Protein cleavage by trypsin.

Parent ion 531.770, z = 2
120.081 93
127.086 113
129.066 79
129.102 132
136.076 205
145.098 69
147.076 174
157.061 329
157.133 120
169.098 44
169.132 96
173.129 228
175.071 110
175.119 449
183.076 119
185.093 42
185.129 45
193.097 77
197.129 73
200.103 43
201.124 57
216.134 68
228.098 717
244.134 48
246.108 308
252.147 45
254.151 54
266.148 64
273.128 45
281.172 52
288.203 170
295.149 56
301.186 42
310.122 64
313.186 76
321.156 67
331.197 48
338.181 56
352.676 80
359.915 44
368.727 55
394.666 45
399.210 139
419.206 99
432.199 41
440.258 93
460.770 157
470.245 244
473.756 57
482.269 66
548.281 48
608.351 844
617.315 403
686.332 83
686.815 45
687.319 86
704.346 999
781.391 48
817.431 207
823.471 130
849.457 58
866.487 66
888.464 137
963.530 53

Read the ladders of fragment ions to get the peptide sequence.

The uncharged mass of the precursor at m/z 531.770 (2+) is 1061.525 Da.

Stepping through the y ions from the C-terminus, beginning from water plus a proton (19.018):
y1 175.119: +156.101 = R
y3 399.210: +224.091 = perhaps H + S (order unknown)
y4 470.245: +71.035 = A
y5 617.315: +147.070 = F
y6 704.346: +87.031 = S
y7 817.431: +113.085 = L/I
y8 888.464: +71.033 = A
Taking the last y ion from MH+ leaves 174.07 = maybe S + S

b ladder, starting at 1.007 for a proton, read from the N-terminus:
b2 175.071: +174.064 = perhaps A + C, or S + S (order unknown)
b3 246.108: +71.037 = A

These singly charged ions give only part of the sequence: (174.064 Da)ALSFA(224.091 Da)R. Each L may be isoleucine.

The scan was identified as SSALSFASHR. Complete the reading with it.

SS accounts for the 174.064 gap (calc. 174.064).
SH accounts for the 224.091 gap (calc. 224.091).
Its calculated mass is 1061.525 Da, and the precursor gives 1061.525.

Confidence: 0.99
Identified fragments: y1 = 175.119; y3 = 399.210; y4 = 470.245; y5 = 617.315; y6 = 704.346; y6(2+) = 352.676; y7 = 817.431; y8 = 888.464; b2 = 175.071; b3 = 246.108; y2-NH3 = 295.149; y6-H2O = 686.332; y6-NH3 = 687.319; b2-H2O = 157.061; b3-H2O = 228.098; a2 = 147.076; AL-CO internal = 157.133; LS-CO internal = 173.129; AL internal = 185.129; LS internal = 201.124; immonium F = 120.081